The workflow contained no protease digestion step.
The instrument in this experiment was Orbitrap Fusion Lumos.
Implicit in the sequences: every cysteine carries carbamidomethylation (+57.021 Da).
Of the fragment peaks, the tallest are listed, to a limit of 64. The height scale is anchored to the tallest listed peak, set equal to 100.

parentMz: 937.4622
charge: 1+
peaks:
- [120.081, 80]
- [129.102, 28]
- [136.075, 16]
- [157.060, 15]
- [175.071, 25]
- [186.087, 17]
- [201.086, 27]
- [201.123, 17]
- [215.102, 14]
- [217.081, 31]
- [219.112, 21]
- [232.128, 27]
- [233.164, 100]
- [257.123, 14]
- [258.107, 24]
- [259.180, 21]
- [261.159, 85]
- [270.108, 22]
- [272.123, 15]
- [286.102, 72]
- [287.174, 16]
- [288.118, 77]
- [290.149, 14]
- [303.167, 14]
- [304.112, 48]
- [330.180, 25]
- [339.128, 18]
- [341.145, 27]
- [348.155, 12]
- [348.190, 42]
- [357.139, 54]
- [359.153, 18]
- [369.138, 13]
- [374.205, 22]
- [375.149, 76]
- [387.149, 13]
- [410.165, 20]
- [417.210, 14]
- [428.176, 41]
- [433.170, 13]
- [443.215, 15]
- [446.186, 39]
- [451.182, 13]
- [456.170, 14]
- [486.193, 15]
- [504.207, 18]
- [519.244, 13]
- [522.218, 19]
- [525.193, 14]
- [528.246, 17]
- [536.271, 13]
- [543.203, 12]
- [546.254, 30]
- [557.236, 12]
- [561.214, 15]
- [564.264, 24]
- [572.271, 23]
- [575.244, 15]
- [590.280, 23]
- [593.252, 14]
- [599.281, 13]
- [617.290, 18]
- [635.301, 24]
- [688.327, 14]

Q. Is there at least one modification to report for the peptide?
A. None.

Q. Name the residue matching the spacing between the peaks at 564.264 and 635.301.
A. With a residue mass of 71.037, alanine (A) matches the gap of 71.037.

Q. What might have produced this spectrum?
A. FLSSEAANV, probability 0.99

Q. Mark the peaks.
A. 232.128 (y2), 303.167 (y3), 374.205 (y4), 590.280 (y6), 261.159 (b2), 348.190 (b3), 564.264 (b5), 635.301 (b6), 572.271 (y6-H2O), 417.210 (b4-H2O), 546.254 (b5-H2O), 617.290 (b6-H2O), 688.327 (b7-H2O), 233.164 (a2), 536.271 (a5), 257.123 (int. AAN), 270.108 (int. SEA-H2O), 272.123 (int. EAA), 286.102 (int. SSE-H2O), 288.118 (int. SEA), 304.112 (int. SSE), 359.153 (int. SEAA), 375.149 (int. SSEA), 120.081 (imm(F))

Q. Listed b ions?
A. b2, b3, b5 and b6.